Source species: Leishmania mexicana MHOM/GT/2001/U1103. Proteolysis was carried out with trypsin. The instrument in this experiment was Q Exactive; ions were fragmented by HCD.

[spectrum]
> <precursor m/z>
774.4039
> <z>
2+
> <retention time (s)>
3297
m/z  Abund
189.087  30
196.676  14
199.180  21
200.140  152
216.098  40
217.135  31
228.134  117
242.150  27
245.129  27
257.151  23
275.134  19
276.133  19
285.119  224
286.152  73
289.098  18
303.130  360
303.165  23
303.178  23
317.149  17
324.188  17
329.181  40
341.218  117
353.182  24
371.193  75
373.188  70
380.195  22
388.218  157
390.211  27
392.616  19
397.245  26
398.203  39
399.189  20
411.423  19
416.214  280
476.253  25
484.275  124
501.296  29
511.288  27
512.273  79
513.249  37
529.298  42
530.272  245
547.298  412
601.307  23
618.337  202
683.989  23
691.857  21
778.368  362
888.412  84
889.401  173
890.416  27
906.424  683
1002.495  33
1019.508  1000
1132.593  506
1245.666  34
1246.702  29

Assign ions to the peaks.
b2+ at 189.087, int NL-CO at 200.140, int TN at 216.098, int PF-CO at 217.135, int NL at 228.134, int IQ at 242.150, int PF at 245.129, a3+ at 275.134, int FQ at 276.133, b3-H2O+ at 285.119, y2-NH3+ at 286.152, int QC(+57.02) at 289.098, b3+ at 303.130, y2+ at 303.178, int TNL at 329.181, int NLL at 341.218, int PFQ at 373.188, a4+ at 388.218, b4-H2O+ at 398.203, b4-NH3+ at 399.189, b4+ at 416.214, b5-H2O+ at 511.288, b5-NH3+ at 512.273, b5+ at 529.298, y4-NH3+ at 530.272, y4+ at 547.298, y5-NH3+ at 601.307, y5+ at 618.337, y6+ at 778.368, y7-NH3+ at 889.401, y7+ at 906.424, y8+ at 1019.508, y9+ at 1132.593, y10+ at 1245.666

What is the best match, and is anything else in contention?
STNLLIQC(+57.02)APFQR
Assignment confidence: secure

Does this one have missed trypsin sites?
The peptide contains none.